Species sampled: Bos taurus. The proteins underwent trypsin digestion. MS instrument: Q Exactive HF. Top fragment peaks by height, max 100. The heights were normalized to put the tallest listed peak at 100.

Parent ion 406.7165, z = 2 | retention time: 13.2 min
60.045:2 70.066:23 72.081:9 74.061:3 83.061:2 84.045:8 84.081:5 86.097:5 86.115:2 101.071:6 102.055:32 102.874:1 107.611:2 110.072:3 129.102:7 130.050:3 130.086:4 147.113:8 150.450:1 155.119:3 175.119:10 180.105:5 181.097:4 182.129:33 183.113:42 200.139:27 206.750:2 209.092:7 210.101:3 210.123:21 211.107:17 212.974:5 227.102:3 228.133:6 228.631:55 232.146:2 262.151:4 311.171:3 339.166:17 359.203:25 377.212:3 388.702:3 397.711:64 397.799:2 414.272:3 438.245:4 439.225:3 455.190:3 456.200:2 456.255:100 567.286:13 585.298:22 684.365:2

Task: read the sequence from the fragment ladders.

With m/z 406.7165 and charge 2+, the precursor has a neutral mass of 811.418 Da.

y series, reading in from the C-terminus, initial value water plus a proton (19.018):
y1 175.119: +156.101 = R
y2 262.151: +87.032 = S
y3 359.203: +97.052 = P
y4 456.255: +97.052 = P
y5 585.298: +129.043 = E
y6 684.365: +99.067 = V
From the final y ion to the whole peptide (MH+): 128.06 = Q

The sequence assigned to this spectrum is QVEPPSR, and its computed mass is 811.419 Da.

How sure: 99%
Peak assignments:
456.255	y4
397.711	precursor-H2O++
228.631	y4++
102.055	immonium E
200.139	a2
359.203	y3
70.066	immonium P
585.298	y5
210.123	b2-H2O
211.107	b2-NH3
339.166	b3-H2O
567.286	y5-H2O
175.119	y1
72.081	immonium V
84.045	immonium E-H2O
209.092	int. EP-H2O
228.133	b2
101.071	a1
262.151	y2
438.245	y4-H2O
439.225	y4-NH3
227.102	int. EP
684.365	y6
60.045	immonium S